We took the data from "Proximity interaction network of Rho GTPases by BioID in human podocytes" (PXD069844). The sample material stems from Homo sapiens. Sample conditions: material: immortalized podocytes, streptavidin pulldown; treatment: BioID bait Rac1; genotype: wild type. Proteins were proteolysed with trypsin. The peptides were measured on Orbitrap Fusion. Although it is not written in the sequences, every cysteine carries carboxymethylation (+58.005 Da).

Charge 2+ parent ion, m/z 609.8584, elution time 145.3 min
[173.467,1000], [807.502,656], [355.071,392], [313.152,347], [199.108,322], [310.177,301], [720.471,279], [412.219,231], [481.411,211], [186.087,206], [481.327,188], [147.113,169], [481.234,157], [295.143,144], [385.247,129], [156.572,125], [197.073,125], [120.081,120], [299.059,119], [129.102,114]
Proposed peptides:
#1 [Formyl]-VANVSLLALYK, probability 90%
Mods: formylation on the N-terminus
Calculated monoisotopic mass: 1217.7020 Da
Bond coverage: 6 of 10
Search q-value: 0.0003
Source protein: Small ribosomal subunit protein uS12 (RPS23, P62266)
Residues: 125-135
Precursor neutral mass: 1217.702 Da
Order taken from the database: V1-A2, L6-L9
Interpreted peaks: {"y1": 147.11, "y2": 310.18, "y6": 720.47, "y7": 807.50, "b2": 199.11, "b3": 313.15, "b4": 412.22, "y1-18": 129.10, "b3-18": 295.14, "AN internal": 186.09, "SLLA internal": 385.25}